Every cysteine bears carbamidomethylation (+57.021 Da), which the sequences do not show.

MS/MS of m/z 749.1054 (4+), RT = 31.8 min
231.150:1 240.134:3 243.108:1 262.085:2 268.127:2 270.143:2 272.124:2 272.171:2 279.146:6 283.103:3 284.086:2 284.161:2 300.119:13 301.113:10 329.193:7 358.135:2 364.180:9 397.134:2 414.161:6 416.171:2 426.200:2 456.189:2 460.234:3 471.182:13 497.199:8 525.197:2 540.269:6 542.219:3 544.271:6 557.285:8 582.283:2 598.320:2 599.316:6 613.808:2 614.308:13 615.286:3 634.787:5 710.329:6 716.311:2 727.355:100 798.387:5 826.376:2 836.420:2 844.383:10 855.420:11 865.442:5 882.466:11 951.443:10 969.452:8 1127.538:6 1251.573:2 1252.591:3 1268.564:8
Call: NGEKGETGAP[Oxidation]GLKGENGLP[Oxidation]GENGAP[Oxidation]GPMGPR (prob. 35%)
Fragment assignments:
internal-NGA	243.108
internal-P[Oxidation]GP	268.127
y2	272.171
y5^2	279.146
b3-H2O	283.103
b3-NH3	284.086
internal-P[Oxidation]GL	284.161
internal-P[Oxidation]GE	300.119
b3	301.113
y3	329.193
internal-GENG	358.135
y7^2	364.180
internal-P[Oxidation]GEN	414.161
internal-P[Oxidation]GPMG	456.189
y4	460.234
internal-P[Oxidation]GENG	471.182
internal-P[Oxidation]GENGA	542.219
y5	557.285
internal-P[Oxidation]GLKGE	598.320
y6	614.308
y13^2	634.787
y7-NH3	710.329
b7	716.311
y7	727.355
y8	798.387
b9-H2O	826.376
b9	844.383
y9	855.420
y10	969.452
b12	1127.538
y13	1268.564

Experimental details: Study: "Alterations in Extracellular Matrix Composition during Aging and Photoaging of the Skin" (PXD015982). Sample origin: Homo sapiens. Conditions of this sample: material: skin, inner arm (sun-protected); extract: cellular fraction (NaCl/CHAPS). Cleavage enzyme: trypsin. The measurements were made on LTQ Orbitrap Velos.